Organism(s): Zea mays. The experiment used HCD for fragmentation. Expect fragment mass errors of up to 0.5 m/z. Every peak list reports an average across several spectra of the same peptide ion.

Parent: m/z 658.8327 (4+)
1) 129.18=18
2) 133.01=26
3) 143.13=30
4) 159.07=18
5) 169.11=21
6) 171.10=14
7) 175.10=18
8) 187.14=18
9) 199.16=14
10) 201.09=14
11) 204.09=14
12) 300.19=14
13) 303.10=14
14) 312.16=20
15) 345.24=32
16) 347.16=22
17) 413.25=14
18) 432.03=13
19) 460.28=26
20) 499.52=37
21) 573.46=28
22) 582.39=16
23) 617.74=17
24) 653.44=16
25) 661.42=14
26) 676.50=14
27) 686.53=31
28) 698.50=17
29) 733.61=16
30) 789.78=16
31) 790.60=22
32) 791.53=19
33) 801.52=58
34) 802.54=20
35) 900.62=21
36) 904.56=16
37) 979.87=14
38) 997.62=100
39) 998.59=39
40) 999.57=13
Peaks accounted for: b2+ at 143.13 | imm W at 159.07 | y1+ at 175.10 | b3+ at 303.10 | y3+ at 345.24 | y4+ at 460.28 | y9++ at 499.52 | y5+ at 573.46 | y19+++ at 653.44 | y6+ at 686.53 | y7+ at 801.52 | y7+ isotope at 802.54 | y8+ at 900.62 | y19++ at 979.87 | y9+ at 997.62 | y9+ isotope at 998.59
Top candidate: AAC[Carbamidomethyl]ADWGAFHVVGHGVPVDLLDAVR - probable
Modified residues: carbamidomethylation on C3; Molecular formula: C118H178N34O33S; Bonds covered: 11 of 24; Order not shown by the fragments: A4-W6, G7-V16, A23-V24